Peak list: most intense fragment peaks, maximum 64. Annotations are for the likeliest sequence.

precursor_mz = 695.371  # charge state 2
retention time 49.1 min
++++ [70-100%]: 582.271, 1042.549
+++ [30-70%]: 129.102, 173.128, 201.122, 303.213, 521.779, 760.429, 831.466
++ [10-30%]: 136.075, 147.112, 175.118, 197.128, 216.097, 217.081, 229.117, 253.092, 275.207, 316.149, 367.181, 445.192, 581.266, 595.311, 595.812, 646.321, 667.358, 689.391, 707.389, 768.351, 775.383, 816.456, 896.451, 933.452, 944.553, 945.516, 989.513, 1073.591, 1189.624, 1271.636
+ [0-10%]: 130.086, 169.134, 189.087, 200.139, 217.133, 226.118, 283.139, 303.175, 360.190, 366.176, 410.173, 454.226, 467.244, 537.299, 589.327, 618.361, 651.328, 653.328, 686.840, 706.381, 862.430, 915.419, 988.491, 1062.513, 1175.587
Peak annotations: y1 (147.112) | y2 (275.207) | y5 (589.327) | y7 (816.456) | y9 (1042.549) | y9++ (521.779) | y10 (1189.624) | y10++ (595.311) | b2 (201.122) | y1-H2O (129.102) | y1-NH3 (130.086) | a2 (173.128) | internal-PENL (454.226) | internal-PENLQA (653.328)
ID: SLFPENLQADKK, probability 0.99
Molecular formula: C62H100N16O20
Cleavages seen: 6 of 11
Protein's organism: Homo sapiens
Precursor neutral mass: 1388.727 Da
Likely interfering peptide: SEVELAAALSDKR (2+, m/z 694.87): y1 (175.118) | b2 (217.081) | y2 (303.213) | b3 (316.149) | b4 (445.192) | y6 (689.391) | y7 (760.429) | y8 (831.466) | y9 (944.553) | y10 (1073.591)

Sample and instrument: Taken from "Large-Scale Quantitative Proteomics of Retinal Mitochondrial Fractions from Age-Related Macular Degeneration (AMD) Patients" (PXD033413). Taxonomy: Homo sapiens. The sample: material: retinal pigment epithelium, organelle-enriched fraction; clinical group: early AMD (Minnesota Grading System stage 2). Digest: trypsin. What were the spectra measured on? Orbitrap Fusion Lumos.